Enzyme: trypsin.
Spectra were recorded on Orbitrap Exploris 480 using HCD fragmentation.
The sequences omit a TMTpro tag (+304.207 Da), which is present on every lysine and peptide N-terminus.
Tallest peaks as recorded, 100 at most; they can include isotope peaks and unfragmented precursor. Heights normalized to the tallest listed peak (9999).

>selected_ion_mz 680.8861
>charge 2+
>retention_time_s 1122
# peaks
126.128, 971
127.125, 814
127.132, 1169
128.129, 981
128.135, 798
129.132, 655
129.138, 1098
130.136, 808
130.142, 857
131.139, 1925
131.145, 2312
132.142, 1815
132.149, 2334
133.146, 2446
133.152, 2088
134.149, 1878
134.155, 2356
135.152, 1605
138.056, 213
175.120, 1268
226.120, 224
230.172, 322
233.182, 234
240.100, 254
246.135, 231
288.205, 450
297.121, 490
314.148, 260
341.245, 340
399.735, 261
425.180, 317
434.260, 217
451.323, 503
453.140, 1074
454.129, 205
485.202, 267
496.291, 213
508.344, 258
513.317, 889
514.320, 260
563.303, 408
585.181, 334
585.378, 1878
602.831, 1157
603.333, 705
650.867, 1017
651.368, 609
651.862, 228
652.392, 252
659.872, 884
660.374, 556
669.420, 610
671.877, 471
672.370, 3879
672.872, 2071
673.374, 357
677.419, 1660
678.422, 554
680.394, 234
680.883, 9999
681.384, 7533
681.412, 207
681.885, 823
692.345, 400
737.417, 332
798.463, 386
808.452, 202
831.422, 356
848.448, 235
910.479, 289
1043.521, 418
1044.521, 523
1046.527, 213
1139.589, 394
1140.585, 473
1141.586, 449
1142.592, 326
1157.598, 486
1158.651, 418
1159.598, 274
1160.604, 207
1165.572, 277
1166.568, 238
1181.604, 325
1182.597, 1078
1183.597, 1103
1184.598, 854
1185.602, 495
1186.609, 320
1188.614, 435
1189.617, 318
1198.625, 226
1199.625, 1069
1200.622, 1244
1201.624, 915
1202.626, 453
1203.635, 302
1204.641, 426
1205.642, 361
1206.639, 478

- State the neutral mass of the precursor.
  1359.758 Da, obtained as 2 × (m/z − 1.00728).

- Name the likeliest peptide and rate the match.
  1. EEERPQIR 0.95

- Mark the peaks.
  precursor 2+ (680.883) | precursor 2+ M+1 (681.384) | precursor-NH3 2+ (672.370) | reporter (133.146) | reporter (134.155) | reporter (132.149) | reporter (131.145) | reporter (133.152) | precursor-NH3 2+ M+1 (672.872) | reporter (131.139) | reporter (134.149) | reporter (132.142) | reporter (135.152) | y(1) (175.120) | reporter (127.132) | reporter (129.138) | reporter (128.129) | reporter (126.128) | y(4) (513.317) | reporter (130.142) | precursor 2+ M+2 (681.885) | reporter (127.125) | reporter (130.136) | reporter (128.135) | reporter (129.132) | y(5) (669.420) | precursor-H2O 2+ (671.877) | y(2) (288.205) | b(2) (563.303) | b(3) (692.345) | y(6) (798.463) | precursor-NH3 2+ M+2 (673.374) | b(4)-NH3 (831.422) | y(7)-NH3 (910.479) | y(6) 2+ (399.735) | y(4) M+1 (514.320) | y(5)-NH3 (652.392) | b(4) (848.448) | b(1) (434.260) | y(4)-NH3 (496.291)

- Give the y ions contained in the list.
  y1, y2, y4, y5 and y6.